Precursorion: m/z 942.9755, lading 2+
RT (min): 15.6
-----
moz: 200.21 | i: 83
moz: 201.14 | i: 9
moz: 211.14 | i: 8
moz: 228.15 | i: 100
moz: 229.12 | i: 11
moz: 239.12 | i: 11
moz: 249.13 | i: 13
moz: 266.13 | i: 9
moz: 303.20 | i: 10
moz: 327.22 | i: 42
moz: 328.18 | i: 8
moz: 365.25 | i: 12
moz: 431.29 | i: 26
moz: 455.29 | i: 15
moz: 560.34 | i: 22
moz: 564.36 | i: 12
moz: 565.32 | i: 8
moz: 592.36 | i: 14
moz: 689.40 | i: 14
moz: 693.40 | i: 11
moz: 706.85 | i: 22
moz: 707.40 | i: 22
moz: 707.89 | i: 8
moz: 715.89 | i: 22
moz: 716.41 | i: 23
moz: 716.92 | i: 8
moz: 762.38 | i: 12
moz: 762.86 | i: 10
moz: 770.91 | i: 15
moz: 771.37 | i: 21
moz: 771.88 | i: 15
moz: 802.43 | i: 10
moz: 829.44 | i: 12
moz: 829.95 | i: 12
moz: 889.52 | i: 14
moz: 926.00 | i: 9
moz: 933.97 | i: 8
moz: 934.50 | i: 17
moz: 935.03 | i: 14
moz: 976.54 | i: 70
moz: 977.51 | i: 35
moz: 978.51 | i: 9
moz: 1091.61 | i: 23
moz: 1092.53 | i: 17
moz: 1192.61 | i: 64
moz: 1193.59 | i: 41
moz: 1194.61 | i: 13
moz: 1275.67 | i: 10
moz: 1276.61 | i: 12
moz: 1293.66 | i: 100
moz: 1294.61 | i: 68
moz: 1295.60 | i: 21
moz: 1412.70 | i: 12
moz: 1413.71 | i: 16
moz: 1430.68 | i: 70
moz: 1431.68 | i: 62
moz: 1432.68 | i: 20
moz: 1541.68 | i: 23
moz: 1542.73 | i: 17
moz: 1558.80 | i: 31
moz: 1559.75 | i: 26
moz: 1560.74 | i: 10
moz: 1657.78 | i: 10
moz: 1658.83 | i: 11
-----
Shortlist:
1) NIVQHTTDSSLEEKQR (0.99)
PTMs: none
Molecular formula: C77H129N25O30
Precursor error: +1.4 ppm
Bond coverage: 13 of 15
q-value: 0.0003
Neutral mass: 1883.936 Da
Matched peaks:
1293.66  y11
228.15  b2
200.21  a2
1430.68  y12
976.54  y8
1294.61  y11 iso1
1192.61  y10
1431.68  y12 iso1
327.22  b3
1193.59  y10 iso1
977.51  y8 iso1
1558.80  y13
1559.75  y13 iso1
431.29  y3
1091.61  y9
1541.68  y13-NH3
560.34  y4
706.85  y12-H2O++
715.89  y12++
1092.53  y9 iso1
1542.73  y13-NH3 iso1
1413.71  y12-NH3
770.91  y13-H2O++
455.29  b4
592.36  b5
689.40  y5
889.52  y7
1276.61  y11-NH3
829.44  y14++
564.36  a5
1412.70  y12-H2O
1658.83  y14 iso1
693.40  b6
1275.67  y11-H2O
1657.78  y14
802.43  y6
303.20  y2
933.97  precursor-H2O++
211.14  b2-NH3

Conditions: Sample species: Homo sapiens. Conditions of this sample: strain: HEK293A; material: cells; genotype: co-transfected NTD-RRP1B and CTD-PP1g split TurboID; treatment: biotin labeling; time: 4 h biotin labeling; extract: streptavidin affinity purification, on-bead digestion. Cleaved with trypsin. Measured on LTQ Orbitrap (HCD). Fragment tolerance: 0.5 m/z.